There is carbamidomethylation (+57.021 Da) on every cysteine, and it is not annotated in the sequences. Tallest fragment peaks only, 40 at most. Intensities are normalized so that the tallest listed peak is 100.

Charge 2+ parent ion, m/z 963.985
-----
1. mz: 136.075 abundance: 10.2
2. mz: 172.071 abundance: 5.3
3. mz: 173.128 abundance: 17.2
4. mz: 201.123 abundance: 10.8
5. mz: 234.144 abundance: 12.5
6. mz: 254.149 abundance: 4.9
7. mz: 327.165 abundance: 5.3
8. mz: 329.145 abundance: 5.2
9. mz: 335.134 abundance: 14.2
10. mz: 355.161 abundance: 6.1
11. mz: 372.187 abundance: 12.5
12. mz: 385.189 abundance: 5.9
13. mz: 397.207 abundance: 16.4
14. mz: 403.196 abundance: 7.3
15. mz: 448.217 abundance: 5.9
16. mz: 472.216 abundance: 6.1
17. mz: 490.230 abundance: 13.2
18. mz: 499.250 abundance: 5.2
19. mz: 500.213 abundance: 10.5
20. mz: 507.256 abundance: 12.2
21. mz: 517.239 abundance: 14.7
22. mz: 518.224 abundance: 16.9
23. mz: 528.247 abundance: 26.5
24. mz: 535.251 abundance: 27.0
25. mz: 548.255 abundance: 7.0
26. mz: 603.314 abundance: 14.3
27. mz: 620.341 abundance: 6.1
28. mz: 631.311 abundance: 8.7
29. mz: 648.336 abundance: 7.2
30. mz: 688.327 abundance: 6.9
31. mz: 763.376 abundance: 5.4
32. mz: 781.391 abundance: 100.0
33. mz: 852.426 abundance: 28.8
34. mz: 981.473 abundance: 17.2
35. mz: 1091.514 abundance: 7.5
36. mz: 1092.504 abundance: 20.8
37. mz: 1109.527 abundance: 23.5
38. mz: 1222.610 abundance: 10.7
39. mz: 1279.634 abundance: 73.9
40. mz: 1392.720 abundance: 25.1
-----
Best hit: SLGNYIGIQEAPGVMYSK, near certain
Calculated monoisotopic mass: 1925.9557 Da
Intensity explained: 90%
Bond coverage: 12 of 17
Taxon: Pseudomonas aeruginosa
Observed mass: 1925.955 Da
Ion assignments:
781.39,y7
1279.63,y12
852.43,y8
535.25,b5
528.25,y4
1392.72,y13
1109.53,y10
1092.50,y10-NH3
981.47,y9
173.13,a2
518.22,b5-NH3
397.21,y3
517.24,b5-H2O
335.13,internal-GNY
372.19,b4
234.14,y2
507.26,a5
201.12,b2
1222.61,y11
136.08,immonium Y
631.31,b6-NH3
1091.51,y10-H2O
648.34,b6
548.26,internal-PGVMY
688.33,b7-NH3
620.34,a6
355.16,b4-NH3
385.19,internal-PGVM
448.22,internal-LGNY
763.38,y7-H2O
172.07,internal-GN
329.15,internal-QEA
254.15,internal-PGV

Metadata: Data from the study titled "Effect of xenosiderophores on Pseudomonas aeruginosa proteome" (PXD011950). This one is from Pseudomonas aeruginosa PAO1. Recorded for this sample: strain: PAO1; material: cell lysate; medium: iron-starvation medium. Proteins were proteolysed with trypsin. Instrument = Q Exactive.